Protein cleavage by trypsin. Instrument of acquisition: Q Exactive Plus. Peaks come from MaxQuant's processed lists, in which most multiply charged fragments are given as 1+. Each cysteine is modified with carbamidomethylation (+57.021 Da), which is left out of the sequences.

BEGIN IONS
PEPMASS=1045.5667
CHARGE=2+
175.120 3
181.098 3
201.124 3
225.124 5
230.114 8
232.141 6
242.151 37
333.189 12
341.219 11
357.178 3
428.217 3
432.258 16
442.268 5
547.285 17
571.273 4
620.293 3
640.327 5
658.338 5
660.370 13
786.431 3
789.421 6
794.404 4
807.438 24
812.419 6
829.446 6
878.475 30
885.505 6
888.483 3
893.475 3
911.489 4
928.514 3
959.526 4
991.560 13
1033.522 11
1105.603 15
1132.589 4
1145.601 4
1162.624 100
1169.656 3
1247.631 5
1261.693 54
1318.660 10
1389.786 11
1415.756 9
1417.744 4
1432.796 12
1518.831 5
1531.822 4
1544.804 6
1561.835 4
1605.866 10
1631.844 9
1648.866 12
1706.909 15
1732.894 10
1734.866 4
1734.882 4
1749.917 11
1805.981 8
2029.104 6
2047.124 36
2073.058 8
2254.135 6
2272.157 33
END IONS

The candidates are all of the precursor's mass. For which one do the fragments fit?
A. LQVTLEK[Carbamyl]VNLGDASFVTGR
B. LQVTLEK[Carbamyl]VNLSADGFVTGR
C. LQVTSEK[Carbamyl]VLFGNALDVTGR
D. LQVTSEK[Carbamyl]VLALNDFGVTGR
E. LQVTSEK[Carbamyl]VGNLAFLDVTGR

E, i.e. LQVTSEK[Carbamyl]VGNLAFLDVTGR. The b and y ion matches total 9 for A, 9 for B, 18 for C, 16 for D and 22 for E.

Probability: 90%
Peaks accounted for: 175.120 y1, 232.141 y2, 333.189 y3, 432.258 y4, 547.285 y5, 660.370 y6, 807.438 y7, 878.475 y8, 991.560 y9, 1105.603 y10, 1162.624 y11, 1261.693 y12, 1432.796 y13, 1561.835 y14, 1648.866 y15, 1749.917 y16, 242.151 b2, 341.219 b3, 442.268 b4, 658.338 b6, 829.446 b7, 928.514 b8, 789.421 y7-H2O, 1145.601 y11-NH3, 1415.756 y13-NH3, 1544.804 y14-NH3, 1631.844 y15-NH3, 1732.894 y16-NH3, 225.124 b2-NH3, 640.327 b6-H2O, 812.419 b7-NH3, 911.489 b8-NH3, 201.124 internal-VT